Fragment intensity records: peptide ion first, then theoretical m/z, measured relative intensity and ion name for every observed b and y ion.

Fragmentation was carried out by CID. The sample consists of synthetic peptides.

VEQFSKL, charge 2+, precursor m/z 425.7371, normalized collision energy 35
132.102 110 y1
229.118 599 b2
260.197 70 y2
311.682 110 y5²⁺
347.229 120 y3
357.177 190 b3
360.190 360 b6²⁺
376.203 40 y6²⁺
494.297 360 y4
504.245 70 b4
591.277 160 b5
622.356 999 y5
719.372 420 b6
751.398 110 y6

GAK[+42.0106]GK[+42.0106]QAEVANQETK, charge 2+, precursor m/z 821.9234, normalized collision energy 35
248.160 90 y2
299.171 50 b3
356.193 210 b4
363.201 20 b7²⁺
377.203 60 y3
395.209 20 y7²⁺
427.722 120 b8²⁺
477.256 20 b9²⁺
495.249 20 y9²⁺
505.262 150 y4
526.298 350 b5
569.796 20 b11²⁺
619.305 569 y5
633.826 140 b12²⁺
644.331 60 y11²⁺
654.357 280 b6
672.841 90 y12²⁺
690.342 999 y6
698.347 90 b13²⁺
725.394 270 b7
748.871 110 b14²⁺
757.894 460 y13²⁺
789.410 719 y7
793.413 20 y14²⁺
854.437 250 b8
918.453 460 y8
953.505 430 b9
989.490 829 y9
1024.542 250 b10
1117.548 430 y10
1138.585 190 b11
1266.644 80 b12
1287.654 180 y11
1344.675 849 y12
1395.686 340 b13
1496.734 60 b14
1514.781 30 y13

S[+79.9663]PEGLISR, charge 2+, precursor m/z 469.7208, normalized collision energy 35
175.119 130 y1
244.663 60 y4²⁺
262.151 589 y2
265.058 240 b2
337.695 40 y6²⁺
375.235 999 y3
386.222 150 y7²⁺
394.101 280 b3
451.122 260 b4
488.319 230 y4
545.341 779 y5
564.207 240 b5
674.383 250 y6
677.291 180 b6
764.323 40 b7
771.436 20 y7

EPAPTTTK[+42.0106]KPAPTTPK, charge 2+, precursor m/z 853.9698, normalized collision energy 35
244.166 50 y2
345.213 40 y3
446.261 10 y4
496.240 20 b5
543.314 370 y5
547.298 10 b10²⁺
555.830 20 y10²⁺
597.288 60 b6
606.353 50 y11²⁺
614.351 40 y6
656.877 20 y12²⁺
698.336 20 b7
705.404 589 y13²⁺
711.404 649 y7
732.391 70 b14²⁺
740.922 659 y14²⁺
780.917 50 b15²⁺
789.448 999 y15²⁺
839.499 250 y8
868.441 60 b8
996.536 100 b9
1009.604 180 y9
1110.652 160 y10
1164.626 80 b11
1211.699 130 y11
1261.679 10 b12
1312.747 30 y12
1362.726 10 b13
1409.800 90 y13
1463.774 60 b14
1560.827 10 b15

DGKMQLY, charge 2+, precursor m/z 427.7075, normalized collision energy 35
173.056 10 b2
182.081 589 y1
280.628 10 b5²⁺
295.165 170 y2
301.151 20 b3
337.171 140 b6²⁺
554.264 50 y4
560.250 210 b5
673.334 999 b6
682.359 30 y5

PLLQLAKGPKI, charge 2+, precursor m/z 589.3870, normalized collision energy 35
211.144 272 b2
324.228 182 b3
357.250 121 y3
363.747 30 y7²⁺
382.755 61 b7²⁺
411.266 91 b8²⁺
414.271 424 y4
427.777 91 y8²⁺
452.287 303 b4
484.319 545 y9²⁺
523.840 999 b10²⁺
540.861 333 y10²⁺
542.366 303 y5
565.371 484 b5
613.403 484 y6
636.408 272 b6
726.487 545 y7
764.503 394 b7
821.524 121 b8
854.546 394 y8
918.577 61 b9
967.630 575 y9
1046.672 91 b10
1080.714 30 y10

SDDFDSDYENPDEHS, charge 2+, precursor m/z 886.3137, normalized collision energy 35
318.093 70 b3
372.151 70 y3
465.162 60 b4
487.178 50 y4
580.189 180 b5
584.231 999 y5
667.221 80 b6
698.274 869 y6
727.771 80 y12²⁺
782.247 220 b7
785.284 90 y13²⁺
827.317 450 y7
833.792 120 b14²⁺
945.311 250 b8
990.380 410 y8
1074.353 490 b9
1105.407 260 y9
1188.396 549 b10
1192.439 390 y10
1285.449 20 b11
1307.466 270 y11
1400.476 50 b12
1454.534 60 y12
1529.519 20 b13
1569.561 10 y13

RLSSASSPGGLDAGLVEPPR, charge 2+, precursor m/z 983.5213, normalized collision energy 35
369.224 290 y3
597.336 10 y5
602.326 20 b6
628.815 20 b14²⁺
689.358 50 b7
767.441 20 y7
805.413 10 y17²⁺
838.478 999 y8
843.432 20 b9
896.465 10 b19²⁺
900.453 20 b10
953.505 60 y9
1013.537 20 b11
1123.611 20 y11
1128.564 939 b12
1180.632 20 y12
1199.601 30 b13
1256.623 20 b14
1277.685 90 y13
1364.717 20 y14
1369.707 30 b15
1451.749 20 y15
1468.775 50 b16
1597.818 509 b17
1696.850 10 y18
1809.934 20 y19

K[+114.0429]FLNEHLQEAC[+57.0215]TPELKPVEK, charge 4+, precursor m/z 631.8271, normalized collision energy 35
276.155 20 y2
332.847 10 b7³⁺
357.231 70 y6²⁺
375.224 20 y3
390.214 90 b2
418.547 20 b9³⁺
424.560 10 y11³⁺
442.225 100 b6²⁺
467.575 10 y12³⁺
470.279 380 y8²⁺
472.277 200 y4
495.570 20 b11³⁺
498.767 150 b7²⁺
503.298 90 b3
510.261 10 y13³⁺
520.803 40 y9²⁺
529.252 10 b12³⁺
547.955 60 y14³⁺
561.603 20 b13³⁺
562.796 80 b8²⁺
593.642 80 y15³⁺
600.372 150 y5
604.618 180 b14³⁺
636.337 50 y11²⁺
642.312 10 b15³⁺
662.836 190 b10²⁺
674.670 190 y17³⁺
700.858 100 y12²⁺
712.365 999 y18³⁺
717.362 20 b17³⁺
742.851 80 b11²⁺
746.383 50 b5
750.384 30 b18³⁺
761.388 300 y19³⁺
764.887 150 y13²⁺
793.375 390 b12²⁺
821.429 160 y14²⁺
841.901 10 b13²⁺
842.498 70 y7
883.442 70 b6
889.959 30 y15²⁺
906.423 100 b14²⁺
939.551 260 y8
954.480 20 y16²⁺
962.965 70 b15²⁺
996.526 30 b7
1027.012 10 b16²⁺
1040.599 30 y9
1253.627 10 b9

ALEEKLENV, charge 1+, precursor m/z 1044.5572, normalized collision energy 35
314.171 20 b3
443.214 160 b4
571.309 200 b5
602.351 130 y5
684.393 669 b6
731.393 200 y6
813.435 999 b7
860.436 110 y7
927.478 559 b8
973.520 20 y8

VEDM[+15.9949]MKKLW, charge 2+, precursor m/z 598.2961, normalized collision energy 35
205.097 204 y1
229.118 74 b2
287.689 37 y4²⁺
318.181 166 y2
344.145 74 b3
375.662 19 b6²⁺
426.727 92 y6²⁺
439.709 55 b7²⁺
446.276 296 y3
484.241 777 y7²⁺
491.181 37 b4
496.251 999 b8²⁺
548.762 296 y8²⁺
574.371 74 y4
622.221 55 b5
705.412 74 y5
750.316 55 b6
852.447 37 y6
878.411 185 b7
967.474 74 y7
991.495 278 b8

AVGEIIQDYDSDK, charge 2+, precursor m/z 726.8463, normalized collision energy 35
228.134 20 b3
262.140 40 y2
349.172 100 y3
357.177 140 b4
371.648 50 y6²⁺
435.677 50 y7²⁺
464.199 150 y4
470.261 280 b5
492.219 30 y8²⁺
548.761 130 y9²⁺
583.345 250 b6
613.283 80 y10²⁺
627.262 230 y5
641.794 270 y11²⁺
691.328 140 y12²⁺
711.404 250 b7
742.289 400 y6
826.430 110 b8
870.348 659 y7
983.432 999 y8
989.494 80 b9
1096.516 370 y9
1104.521 110 b10
1191.553 30 b11
1225.558 30 y10
1282.580 280 y11
1306.580 50 b12
1381.648 20 y12

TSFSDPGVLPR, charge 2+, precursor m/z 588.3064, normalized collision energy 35
189.087 20 b2
272.172 110 y2
336.155 20 b3
385.256 390 y3
423.187 30 b4
484.324 30 y4
494.267 210 y9²⁺
537.783 30 y10²⁺
538.214 490 b5
541.346 30 y5
638.398 999 y6
692.289 10 b7
753.425 130 y7
791.357 300 b8
840.457 300 y8
904.441 100 b9
987.526 100 y9